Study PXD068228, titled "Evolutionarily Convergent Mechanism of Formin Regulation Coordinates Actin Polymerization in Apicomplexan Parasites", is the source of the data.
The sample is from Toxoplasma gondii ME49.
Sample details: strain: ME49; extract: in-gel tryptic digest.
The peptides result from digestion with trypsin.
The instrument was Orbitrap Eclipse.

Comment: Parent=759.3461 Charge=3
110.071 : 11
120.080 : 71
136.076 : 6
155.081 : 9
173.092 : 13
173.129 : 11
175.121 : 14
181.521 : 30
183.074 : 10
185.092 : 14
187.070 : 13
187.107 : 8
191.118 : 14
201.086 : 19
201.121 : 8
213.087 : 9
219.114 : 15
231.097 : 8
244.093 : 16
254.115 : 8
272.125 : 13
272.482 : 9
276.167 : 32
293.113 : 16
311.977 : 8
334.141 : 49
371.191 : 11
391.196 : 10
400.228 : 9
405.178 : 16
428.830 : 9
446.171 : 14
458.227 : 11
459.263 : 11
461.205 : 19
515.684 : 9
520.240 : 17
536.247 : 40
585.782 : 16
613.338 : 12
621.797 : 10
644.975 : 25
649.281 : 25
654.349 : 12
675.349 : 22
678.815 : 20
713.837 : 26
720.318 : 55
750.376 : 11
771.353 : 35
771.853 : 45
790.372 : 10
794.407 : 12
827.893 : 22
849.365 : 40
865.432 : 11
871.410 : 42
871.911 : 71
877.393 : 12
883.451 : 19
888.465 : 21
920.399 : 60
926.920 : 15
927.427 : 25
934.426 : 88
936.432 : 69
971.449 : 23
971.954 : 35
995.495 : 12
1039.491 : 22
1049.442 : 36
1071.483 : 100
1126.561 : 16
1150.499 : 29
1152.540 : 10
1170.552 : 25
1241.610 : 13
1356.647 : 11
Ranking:
#1 SPSVSPVGTANETEAEAEEDTR - 99%
Modified residues: none
Calculated mass: 2275.0088 Da
Precursor mass error: +3.4 ppm
Intensity explained: 25%
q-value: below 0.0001
Protein match: Transmembrane protein (TGME49_222300, S8GU09)
Organism: Toxoplasma gondii
Precursor neutral mass: 2275.016 Da
Order not fixed by the main ion series: S1-P2, P6-V7, G8-A10, N11-E12
Annotation: 175.121 (y1); 185.092 (b2); 254.115 (b3-H2O); 272.125 (b3); 276.167 (y2); 371.191 (b4); 391.196 (y3); 458.227 (b5); 520.240 (y4); 649.281 (y5); 654.349 (b7); 720.318 (y6); 794.407 (b9-H2O); 849.365 (y7); 865.432 (b10-H2O); 883.451 (b10); 920.399 (y8); 1049.442 (y9); 1150.499 (y10); 1356.647 (b14)